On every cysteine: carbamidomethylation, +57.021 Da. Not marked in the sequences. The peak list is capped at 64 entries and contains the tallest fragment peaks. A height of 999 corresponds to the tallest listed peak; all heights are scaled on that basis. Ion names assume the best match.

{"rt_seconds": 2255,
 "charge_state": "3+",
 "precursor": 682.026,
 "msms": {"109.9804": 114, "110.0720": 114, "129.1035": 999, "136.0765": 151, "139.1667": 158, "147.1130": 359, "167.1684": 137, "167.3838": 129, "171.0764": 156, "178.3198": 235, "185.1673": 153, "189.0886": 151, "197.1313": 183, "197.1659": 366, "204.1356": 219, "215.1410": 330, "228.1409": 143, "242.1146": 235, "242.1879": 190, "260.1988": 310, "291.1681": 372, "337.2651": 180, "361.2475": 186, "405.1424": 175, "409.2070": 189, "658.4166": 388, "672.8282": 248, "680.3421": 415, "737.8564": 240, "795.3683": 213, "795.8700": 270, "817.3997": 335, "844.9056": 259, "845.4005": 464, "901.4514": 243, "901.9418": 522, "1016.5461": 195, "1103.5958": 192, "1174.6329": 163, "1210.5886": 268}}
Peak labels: y1-H2O = 129.1035, y18++ isotope = 845.4005, y8 = 680.3421, y3 = 291.1681, y1 = 147.1130, y9 = 817.3997, y17++ isotope = 795.8700, y14 = 1210.5886, y18++ = 844.9056, y19++ = 901.4514, y16++ = 737.8564, y2 = 204.1356, y17++ = 795.3683, b2 = 242.1879, y9++ = 409.2070, b3-H2O = 337.2651, imm. Y = 136.0765, imm. H = 110.0720
Top hit: KIIVDTYGGAAHHGGGAFSGK at M+1 - 99%
Formula: C91H139N27O27; Theoretical neutral mass: 2042.0334 Da; Backbone bonds with an ion: 10 of 20; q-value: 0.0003; Observed mass: 2043.056 Da (M+1 peak)

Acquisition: Cleavage enzyme: trypsin. Mass spectrometer: Orbitrap Fusion Lumos. Fragmentation method: HCD.